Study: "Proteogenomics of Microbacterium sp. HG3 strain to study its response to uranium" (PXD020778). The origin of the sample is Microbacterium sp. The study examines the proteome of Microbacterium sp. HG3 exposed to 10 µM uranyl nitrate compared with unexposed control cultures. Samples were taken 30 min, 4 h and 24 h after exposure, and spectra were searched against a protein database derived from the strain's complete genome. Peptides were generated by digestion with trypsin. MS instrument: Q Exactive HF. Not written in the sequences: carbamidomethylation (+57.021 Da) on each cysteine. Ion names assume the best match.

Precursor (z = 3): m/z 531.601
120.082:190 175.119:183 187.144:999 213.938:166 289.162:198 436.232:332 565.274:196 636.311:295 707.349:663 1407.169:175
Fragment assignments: 120.082 imm F | 175.119 y1 | 187.144 a2 | 289.162 y3 | 436.232 y4 | 565.274 y5 | 636.311 y6 | 707.349 y7
Peptide: TLDDAVATVAAEFGGR
Match probability: 90%
Modified residues: none
Calculated monoisotopic mass: 1591.7842 Da
Bonds covered: 6 of 15
Observed mass: 1591.781 Da
Residues the ladder does not order: T1-V9